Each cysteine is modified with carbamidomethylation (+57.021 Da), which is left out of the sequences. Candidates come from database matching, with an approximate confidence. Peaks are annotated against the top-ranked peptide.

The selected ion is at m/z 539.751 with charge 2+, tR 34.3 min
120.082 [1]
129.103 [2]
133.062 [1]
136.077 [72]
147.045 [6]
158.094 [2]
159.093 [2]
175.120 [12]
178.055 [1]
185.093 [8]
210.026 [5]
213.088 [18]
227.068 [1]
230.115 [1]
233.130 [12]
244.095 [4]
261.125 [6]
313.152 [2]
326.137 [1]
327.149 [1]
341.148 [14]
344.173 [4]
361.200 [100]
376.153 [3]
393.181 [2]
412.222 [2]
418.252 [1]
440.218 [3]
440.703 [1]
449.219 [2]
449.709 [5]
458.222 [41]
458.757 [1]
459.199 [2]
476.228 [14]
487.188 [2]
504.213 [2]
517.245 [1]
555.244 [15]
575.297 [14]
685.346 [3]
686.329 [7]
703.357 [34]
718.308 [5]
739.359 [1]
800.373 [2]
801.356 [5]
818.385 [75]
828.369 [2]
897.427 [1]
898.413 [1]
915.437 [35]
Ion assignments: y1 +R 175.120, y2 +W 361.200, y3 +D 476.228, y4 +V 575.297, y5 +Q 703.357, y6 +D 818.385, y7 +P 915.437, y7²⁺ 458.222, b2 +YP 261.125, b3 +D 376.153, b4 +Q 504.213, b6 +VD 718.308, y1-NH3 158.094, y2-NH3 344.173, y3-NH3 459.199, y5-H2O 685.346, y5-NH3 686.329, y6-H2O 800.373, y6-NH3 801.356, y7-H2O 897.427, y7-NH3 898.413, y7-H2O²⁺ 449.219, y7-NH3²⁺ 449.709, b4-NH3 487.188, a2 233.130, internal-PD-CO 185.093, internal-PD 213.088, internal-DQ 244.095, internal-PDQ 341.148, internal-PDQV 440.218, internal-PDQVD 555.244, Y immonium 136.077, W immonium 159.093
Proposed sequence: YPDQVDWR, secure, 99%
Elemental formula: C49H67N13O15
Monoisotopic mass: 1077.4880 Da
Intensity explained: 94%
Backbone bonds with an ion: 7 of 7
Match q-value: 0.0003
Source protein: Cathepsin L-like (LOC113506377, A0A7E5WWZ6)
Residues: 124-131
Protein's organism: Trichoplusia ni
Measured neutral mass: 1077.487 Da
Cleavage: one end was not made by the enzyme

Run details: The sample under study is from Trichoplusia ni. The peptides result from digestion with trypsin. Instrument: Orbitrap Exploris 480 (fragmentation by HCD).